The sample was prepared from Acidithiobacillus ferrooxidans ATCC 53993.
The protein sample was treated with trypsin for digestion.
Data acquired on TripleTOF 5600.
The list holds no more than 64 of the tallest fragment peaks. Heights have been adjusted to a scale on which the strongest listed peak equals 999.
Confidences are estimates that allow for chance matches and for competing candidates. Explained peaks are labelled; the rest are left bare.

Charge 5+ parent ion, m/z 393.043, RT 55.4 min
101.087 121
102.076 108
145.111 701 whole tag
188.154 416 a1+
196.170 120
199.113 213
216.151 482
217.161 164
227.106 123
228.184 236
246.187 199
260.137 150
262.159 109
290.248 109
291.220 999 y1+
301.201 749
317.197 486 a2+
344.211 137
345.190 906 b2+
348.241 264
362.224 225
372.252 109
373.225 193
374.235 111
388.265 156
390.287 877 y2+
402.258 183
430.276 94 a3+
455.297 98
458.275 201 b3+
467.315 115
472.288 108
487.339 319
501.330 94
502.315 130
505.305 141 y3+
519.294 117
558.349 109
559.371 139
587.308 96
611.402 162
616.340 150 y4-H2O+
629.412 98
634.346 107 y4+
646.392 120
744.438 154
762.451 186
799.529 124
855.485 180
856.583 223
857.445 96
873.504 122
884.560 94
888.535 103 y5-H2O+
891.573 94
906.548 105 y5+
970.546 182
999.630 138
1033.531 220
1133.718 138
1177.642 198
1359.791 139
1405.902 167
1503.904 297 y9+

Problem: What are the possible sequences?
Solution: [iTRAQ4plex]-AEIPEVK[iTRAQ4plex]K[iTRAQ4plex]EDVK[iTRAQ4plex] (99%)